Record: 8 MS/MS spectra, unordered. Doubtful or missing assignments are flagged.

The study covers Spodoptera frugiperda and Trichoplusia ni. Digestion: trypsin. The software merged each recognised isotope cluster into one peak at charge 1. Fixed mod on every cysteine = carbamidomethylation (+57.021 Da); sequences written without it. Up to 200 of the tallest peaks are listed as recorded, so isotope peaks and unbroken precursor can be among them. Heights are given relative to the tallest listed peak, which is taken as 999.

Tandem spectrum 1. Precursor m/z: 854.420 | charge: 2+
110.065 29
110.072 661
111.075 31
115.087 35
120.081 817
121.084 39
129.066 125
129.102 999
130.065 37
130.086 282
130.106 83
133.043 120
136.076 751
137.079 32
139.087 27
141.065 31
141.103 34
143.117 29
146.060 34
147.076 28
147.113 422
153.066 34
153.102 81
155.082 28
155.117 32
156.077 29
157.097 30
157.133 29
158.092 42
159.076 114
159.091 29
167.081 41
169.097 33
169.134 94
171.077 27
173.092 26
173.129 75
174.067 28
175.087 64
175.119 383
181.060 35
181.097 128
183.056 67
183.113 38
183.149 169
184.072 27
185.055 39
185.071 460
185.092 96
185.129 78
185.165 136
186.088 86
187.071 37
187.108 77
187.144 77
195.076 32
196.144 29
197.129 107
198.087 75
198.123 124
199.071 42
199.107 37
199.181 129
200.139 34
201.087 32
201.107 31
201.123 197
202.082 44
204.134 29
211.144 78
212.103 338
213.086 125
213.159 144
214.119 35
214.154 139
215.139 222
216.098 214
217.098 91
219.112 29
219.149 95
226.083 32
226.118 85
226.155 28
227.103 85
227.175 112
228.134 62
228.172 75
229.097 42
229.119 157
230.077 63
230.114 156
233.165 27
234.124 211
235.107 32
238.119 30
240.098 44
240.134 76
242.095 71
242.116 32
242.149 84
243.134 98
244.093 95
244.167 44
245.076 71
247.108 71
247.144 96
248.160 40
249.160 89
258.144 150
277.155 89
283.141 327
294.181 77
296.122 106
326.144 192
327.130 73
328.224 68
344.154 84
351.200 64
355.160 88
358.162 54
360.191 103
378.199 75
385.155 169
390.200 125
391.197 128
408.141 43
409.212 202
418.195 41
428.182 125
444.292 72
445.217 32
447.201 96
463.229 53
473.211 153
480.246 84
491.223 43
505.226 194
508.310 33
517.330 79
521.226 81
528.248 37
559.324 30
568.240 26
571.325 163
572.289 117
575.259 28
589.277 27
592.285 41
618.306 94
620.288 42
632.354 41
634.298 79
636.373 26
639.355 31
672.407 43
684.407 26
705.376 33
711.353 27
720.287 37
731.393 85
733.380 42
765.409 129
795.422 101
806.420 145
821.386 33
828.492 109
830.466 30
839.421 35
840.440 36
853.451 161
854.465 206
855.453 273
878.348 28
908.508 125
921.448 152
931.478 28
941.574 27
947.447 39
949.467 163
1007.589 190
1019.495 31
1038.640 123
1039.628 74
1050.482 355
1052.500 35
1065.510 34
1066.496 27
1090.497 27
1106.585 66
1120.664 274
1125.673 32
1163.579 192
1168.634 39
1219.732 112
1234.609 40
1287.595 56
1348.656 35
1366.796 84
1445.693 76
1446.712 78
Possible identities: not identified

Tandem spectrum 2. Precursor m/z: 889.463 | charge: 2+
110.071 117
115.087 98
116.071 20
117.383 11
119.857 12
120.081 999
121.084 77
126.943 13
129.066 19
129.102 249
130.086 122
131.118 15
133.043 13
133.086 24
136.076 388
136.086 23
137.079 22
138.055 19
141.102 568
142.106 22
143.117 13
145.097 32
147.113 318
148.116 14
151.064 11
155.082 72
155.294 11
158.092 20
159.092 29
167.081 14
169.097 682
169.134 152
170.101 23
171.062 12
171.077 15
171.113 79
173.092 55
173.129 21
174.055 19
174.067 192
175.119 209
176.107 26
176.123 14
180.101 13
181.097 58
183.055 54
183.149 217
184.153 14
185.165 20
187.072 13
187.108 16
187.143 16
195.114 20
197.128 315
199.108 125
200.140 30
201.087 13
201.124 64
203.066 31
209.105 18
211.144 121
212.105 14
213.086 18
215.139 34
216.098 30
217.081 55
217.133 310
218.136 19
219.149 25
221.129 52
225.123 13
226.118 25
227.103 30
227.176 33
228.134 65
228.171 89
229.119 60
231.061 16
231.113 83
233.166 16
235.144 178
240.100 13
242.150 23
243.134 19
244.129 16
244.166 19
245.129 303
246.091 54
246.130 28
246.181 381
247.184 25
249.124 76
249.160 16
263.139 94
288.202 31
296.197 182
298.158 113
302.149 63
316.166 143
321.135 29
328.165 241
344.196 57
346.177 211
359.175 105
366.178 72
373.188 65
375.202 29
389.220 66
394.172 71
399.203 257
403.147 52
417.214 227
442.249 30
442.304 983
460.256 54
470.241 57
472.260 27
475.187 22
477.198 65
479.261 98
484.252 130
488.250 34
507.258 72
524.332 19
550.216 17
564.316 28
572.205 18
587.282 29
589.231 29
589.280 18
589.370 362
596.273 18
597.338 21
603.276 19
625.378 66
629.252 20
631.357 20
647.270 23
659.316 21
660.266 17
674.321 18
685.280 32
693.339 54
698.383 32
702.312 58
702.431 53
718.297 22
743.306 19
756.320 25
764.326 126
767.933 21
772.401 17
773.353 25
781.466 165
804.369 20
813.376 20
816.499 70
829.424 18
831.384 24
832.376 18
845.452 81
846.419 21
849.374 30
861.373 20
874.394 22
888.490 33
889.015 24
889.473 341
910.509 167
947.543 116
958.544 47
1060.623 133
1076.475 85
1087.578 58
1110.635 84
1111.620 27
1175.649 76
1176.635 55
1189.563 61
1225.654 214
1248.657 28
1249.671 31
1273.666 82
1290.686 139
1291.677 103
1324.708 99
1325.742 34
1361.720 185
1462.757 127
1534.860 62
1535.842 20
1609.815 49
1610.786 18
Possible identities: no reliable match

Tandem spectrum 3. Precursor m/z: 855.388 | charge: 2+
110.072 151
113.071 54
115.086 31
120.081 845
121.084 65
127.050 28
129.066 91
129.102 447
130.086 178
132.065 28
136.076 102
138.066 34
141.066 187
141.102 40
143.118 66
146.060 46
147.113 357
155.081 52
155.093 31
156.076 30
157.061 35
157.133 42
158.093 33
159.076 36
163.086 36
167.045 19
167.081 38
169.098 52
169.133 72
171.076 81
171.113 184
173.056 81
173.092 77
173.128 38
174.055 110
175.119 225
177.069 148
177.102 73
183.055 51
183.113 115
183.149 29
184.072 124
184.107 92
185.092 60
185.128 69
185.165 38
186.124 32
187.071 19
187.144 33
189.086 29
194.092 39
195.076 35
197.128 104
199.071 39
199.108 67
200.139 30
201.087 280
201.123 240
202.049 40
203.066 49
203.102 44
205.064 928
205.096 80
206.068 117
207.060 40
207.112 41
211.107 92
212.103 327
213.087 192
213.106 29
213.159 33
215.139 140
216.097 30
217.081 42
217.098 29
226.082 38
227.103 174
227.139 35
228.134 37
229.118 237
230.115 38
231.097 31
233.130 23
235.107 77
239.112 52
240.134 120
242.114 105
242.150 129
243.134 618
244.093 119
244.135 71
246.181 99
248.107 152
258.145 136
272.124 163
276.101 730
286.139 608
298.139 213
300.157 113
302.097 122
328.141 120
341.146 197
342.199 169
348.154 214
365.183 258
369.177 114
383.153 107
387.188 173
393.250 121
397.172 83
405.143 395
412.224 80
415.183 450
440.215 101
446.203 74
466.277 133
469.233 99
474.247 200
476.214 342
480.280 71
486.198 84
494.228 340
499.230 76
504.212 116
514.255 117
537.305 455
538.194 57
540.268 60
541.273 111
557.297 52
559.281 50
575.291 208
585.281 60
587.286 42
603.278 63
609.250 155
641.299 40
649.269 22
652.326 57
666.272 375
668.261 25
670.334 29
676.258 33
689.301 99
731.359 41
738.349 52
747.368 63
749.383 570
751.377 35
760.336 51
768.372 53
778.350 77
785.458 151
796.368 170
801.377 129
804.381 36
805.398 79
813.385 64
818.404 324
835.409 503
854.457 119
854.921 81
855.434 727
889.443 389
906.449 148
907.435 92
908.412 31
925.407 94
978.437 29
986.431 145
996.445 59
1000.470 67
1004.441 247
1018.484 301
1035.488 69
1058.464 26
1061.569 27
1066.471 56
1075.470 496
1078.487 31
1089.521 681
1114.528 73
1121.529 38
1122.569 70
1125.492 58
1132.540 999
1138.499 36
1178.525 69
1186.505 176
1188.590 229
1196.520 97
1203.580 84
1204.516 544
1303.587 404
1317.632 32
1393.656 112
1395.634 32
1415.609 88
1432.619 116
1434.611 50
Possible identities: no peptide assigned

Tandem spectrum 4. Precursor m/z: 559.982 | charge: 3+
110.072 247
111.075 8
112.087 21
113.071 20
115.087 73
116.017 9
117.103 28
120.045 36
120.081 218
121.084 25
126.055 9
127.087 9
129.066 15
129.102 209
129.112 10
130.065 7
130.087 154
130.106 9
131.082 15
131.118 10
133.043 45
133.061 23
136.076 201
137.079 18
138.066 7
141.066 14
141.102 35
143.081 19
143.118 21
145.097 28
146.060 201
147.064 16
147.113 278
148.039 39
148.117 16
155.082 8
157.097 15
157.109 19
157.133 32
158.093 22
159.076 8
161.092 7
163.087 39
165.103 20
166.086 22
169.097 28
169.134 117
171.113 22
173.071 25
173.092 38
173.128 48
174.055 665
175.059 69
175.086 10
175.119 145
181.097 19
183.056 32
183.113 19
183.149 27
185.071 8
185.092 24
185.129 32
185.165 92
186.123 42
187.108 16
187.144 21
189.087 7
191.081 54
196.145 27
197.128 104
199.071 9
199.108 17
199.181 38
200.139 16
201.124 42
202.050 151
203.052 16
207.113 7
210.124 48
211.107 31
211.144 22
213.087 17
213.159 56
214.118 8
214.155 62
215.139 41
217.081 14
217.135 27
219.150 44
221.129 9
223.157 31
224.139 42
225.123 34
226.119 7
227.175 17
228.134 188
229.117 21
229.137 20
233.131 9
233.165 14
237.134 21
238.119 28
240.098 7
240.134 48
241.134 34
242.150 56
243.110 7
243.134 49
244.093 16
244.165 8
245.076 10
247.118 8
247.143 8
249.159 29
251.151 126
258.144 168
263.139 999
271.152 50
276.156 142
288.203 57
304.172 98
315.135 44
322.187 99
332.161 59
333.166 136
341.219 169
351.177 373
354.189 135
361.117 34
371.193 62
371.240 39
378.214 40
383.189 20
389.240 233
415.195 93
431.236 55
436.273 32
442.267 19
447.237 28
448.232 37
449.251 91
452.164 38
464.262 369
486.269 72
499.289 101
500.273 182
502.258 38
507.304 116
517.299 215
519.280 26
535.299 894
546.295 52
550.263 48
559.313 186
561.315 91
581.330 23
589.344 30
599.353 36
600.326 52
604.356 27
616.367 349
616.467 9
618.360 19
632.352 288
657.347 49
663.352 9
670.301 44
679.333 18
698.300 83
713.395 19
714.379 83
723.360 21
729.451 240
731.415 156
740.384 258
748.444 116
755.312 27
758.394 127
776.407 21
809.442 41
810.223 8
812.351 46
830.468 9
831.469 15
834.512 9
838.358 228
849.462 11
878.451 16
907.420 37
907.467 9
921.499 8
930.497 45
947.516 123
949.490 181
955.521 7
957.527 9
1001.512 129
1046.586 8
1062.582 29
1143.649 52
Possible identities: no confident match

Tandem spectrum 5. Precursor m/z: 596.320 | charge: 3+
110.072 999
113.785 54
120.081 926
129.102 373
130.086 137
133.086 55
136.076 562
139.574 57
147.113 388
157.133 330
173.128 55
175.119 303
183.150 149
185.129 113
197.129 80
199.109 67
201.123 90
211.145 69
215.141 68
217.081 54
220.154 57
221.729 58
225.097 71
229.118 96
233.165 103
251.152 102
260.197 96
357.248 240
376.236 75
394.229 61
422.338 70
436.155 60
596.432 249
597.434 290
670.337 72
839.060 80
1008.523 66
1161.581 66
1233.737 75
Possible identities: not identified

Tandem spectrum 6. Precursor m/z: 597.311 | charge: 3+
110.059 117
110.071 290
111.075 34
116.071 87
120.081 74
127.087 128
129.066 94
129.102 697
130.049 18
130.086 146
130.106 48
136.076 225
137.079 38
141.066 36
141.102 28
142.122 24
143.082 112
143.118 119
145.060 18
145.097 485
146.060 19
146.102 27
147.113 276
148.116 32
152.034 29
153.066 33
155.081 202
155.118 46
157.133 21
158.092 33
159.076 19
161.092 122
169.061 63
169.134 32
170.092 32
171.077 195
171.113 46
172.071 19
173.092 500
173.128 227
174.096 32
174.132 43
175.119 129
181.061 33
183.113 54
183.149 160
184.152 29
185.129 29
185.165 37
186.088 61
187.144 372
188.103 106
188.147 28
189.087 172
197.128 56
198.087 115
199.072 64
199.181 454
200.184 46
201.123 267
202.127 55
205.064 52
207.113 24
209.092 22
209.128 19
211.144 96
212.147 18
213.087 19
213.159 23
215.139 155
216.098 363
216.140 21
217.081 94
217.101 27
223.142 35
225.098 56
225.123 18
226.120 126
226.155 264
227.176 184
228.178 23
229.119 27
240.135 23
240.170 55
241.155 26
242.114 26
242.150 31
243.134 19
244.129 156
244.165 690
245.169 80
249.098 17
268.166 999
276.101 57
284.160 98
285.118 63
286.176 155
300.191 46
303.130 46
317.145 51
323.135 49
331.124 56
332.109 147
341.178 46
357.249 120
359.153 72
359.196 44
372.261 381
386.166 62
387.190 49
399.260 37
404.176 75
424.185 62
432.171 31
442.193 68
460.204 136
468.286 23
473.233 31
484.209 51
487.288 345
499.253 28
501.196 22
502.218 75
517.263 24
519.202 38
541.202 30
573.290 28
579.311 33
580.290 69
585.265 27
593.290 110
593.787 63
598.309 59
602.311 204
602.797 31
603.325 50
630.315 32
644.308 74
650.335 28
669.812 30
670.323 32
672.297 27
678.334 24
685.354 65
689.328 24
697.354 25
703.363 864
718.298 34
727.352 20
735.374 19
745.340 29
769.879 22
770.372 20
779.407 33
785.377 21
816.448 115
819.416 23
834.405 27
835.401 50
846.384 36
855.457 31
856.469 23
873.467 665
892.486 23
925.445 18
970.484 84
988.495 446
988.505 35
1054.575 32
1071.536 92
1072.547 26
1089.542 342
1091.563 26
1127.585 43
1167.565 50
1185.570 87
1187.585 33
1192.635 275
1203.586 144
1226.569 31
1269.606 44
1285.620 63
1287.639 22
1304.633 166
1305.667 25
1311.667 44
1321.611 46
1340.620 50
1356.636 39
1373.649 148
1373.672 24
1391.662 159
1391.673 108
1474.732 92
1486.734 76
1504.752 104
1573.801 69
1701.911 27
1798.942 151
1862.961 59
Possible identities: unknown

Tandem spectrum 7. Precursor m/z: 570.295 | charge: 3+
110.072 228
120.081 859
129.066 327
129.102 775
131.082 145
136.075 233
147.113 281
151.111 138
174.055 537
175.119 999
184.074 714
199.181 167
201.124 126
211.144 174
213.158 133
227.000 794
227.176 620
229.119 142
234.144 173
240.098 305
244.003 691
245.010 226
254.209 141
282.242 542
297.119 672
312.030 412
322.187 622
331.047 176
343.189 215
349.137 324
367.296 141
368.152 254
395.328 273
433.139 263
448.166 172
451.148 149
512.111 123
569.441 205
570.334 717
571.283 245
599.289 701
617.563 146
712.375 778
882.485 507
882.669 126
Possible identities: no peptide assigned

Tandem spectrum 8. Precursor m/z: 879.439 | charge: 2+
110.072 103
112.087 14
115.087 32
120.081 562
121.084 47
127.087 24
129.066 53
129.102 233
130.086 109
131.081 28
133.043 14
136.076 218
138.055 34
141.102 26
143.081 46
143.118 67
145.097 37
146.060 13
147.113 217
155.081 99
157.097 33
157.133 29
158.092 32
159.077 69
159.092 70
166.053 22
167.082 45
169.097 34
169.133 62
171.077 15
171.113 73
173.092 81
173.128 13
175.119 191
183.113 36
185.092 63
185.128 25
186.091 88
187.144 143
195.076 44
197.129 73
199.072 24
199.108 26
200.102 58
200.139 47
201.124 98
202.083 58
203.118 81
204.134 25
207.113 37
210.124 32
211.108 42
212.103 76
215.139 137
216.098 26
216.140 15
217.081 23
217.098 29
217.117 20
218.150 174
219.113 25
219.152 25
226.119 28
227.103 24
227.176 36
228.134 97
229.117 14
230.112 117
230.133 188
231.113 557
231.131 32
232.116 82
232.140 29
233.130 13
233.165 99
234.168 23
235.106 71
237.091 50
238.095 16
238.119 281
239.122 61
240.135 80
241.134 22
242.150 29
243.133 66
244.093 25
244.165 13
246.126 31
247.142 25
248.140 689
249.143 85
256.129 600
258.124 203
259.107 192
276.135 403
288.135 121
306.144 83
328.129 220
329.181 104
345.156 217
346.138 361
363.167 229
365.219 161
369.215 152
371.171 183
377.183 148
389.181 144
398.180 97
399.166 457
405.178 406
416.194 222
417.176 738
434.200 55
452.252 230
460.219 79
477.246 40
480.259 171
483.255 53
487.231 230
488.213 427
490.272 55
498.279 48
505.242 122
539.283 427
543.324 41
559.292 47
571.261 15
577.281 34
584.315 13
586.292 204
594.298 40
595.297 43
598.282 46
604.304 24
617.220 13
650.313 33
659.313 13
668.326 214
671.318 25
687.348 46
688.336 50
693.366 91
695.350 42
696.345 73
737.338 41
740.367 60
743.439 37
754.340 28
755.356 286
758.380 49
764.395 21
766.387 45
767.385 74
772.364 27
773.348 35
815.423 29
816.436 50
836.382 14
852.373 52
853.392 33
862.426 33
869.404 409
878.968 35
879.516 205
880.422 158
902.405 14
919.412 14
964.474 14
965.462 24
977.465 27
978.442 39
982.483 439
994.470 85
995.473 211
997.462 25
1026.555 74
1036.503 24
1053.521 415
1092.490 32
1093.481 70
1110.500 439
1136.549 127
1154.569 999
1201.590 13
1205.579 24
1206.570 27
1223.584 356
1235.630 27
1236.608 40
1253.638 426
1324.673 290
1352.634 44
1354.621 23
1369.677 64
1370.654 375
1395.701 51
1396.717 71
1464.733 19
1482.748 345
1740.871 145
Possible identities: no reliable match